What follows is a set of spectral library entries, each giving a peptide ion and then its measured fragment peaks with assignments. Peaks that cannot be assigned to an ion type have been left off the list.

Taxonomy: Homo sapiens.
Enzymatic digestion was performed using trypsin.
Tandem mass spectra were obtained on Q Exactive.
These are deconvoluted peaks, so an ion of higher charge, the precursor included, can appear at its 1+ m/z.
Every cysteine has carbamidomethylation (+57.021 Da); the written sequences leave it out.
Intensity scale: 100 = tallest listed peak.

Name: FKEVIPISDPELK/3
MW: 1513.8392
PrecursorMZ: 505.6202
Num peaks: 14
242.1862 5 y2-H2O+
260.1967 26 y2+
276.1714 6 b2+
340.1878 17 internal-PEL
342.1309 2 internal-DPE
371.2309 15 y3-H2O+
405.2152 6 b3+
413.2039 5 internal-PISD
429.1612 10 internal-SDPE
486.2928 100 y4+
617.3702 11 b5+
688.3541 31 y6+
801.4377 5 y7+
898.4944 7 y8+
Estimated confidence: 0.99

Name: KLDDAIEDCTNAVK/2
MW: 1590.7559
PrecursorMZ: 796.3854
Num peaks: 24
224.1753 21 b2-H2O+
242.1858 29 b2+
246.1812 31 y2+
302.0983 44 internal-DDA
344.1478 16 internal-LDD
357.2137 74 b3+
415.1827 33 internal-LDDA
431.2593 18 y4+
455.2148 19 b4-NH3+
472.2408 21 b4+
532.3071 29 y5+
543.2794 45 b5+
656.3555 100 b6+
673.7993 22 b12++
692.3417 71 y6+
785.3994 36 b7+
807.3647 39 y7+
900.4372 56 b8+
936.4170 99 y8+
1049.4808 43 y9+
1120.5334 20 y10+
1161.5269 19 b10+
1235.5397 24 y11+
1350.5785 44 y12+
Estimated confidence: 0.99

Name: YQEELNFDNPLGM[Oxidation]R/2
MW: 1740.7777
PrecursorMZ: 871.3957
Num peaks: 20
275.1028 27 b2-NH3+
292.1294 62 b2+
315.1770 16 y3-CH4SO+
379.1746 14 y3+
421.1714 19 b3+
525.3141 54 y5-CH4SO+
550.2174 8 b4+
589.3137 27 y5+
639.3584 100 y6-CH4SO+
703.3586 28 y6+
754.3873 46 y7-CH4SO+
818.3832 18 y7+
901.4546 50 y8-CH4SO+
965.4550 13 y8+
1015.4944 100 y9-CH4SO+
1079.4969 24 y9+
1128.5817 70 y10-CH4SO+
1192.5784 5 y10+
1257.6262 40 y11-CH4SO+
1386.6663 82 y12-CH4SO+
Estimated confidence: 0.99

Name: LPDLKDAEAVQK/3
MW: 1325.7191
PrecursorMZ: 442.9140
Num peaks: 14
183.1487 33 a2+
257.1602 63 y2-H2O+
258.1443 100 y2-NH3+
275.1716 38 y2+
326.1715 41 b3+
374.2376 15 y3+
387.1505 18 internal-DAEA
445.2784 40 y4+
569.2911 13 internal-PDLKD
628.3316 49 y6-NH3+
645.3594 25 y6+
743.3568 10 y7-NH3+
760.3848 60 y7+
888.4791 16 y8+
Estimated confidence: 0.99